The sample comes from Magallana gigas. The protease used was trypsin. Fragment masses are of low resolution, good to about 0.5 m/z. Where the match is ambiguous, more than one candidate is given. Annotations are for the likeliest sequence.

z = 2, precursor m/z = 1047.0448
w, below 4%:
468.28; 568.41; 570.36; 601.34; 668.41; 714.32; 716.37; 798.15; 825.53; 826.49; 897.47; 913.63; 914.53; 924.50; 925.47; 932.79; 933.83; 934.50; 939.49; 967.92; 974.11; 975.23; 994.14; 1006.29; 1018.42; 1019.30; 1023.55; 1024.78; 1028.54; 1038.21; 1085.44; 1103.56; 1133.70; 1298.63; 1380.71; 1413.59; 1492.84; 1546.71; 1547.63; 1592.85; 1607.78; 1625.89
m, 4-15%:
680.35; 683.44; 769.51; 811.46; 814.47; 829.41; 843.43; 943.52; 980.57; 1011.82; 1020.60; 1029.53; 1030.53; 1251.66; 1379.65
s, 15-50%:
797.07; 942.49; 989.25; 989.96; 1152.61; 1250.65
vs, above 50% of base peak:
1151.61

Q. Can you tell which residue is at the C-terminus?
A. Lysine, written K.

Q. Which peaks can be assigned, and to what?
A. y6 = 668.41 | y7 = 769.51 | y9 = 939.49 | y11 = 1151.61 | y12 = 1250.65 | y13 = 1379.65 | y14 = 1492.84 | b5 = 601.34 | b6 = 714.32 | b7 = 843.43 | b8 = 942.49 | b15 = 1625.89 | b7-H2O = 825.53 | b7-NH3 = 826.49 | b8-H2O = 924.50 | b8-NH3 = 925.47 | a8 = 914.53 | b8 M+1 = 943.52 | y11 M+1 = 1152.61 | y12 M+1 = 1251.66 | y13 M+1 = 1380.71

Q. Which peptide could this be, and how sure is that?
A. LIMQDLEVPDGLTSLGYTK
Estimated probability: 99%

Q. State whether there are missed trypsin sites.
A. Count: 0.

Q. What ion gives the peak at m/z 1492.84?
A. mz=1492.84; ion=y14; description=the last 14 residues (LEVPDGLTSLGYTK), charge 1+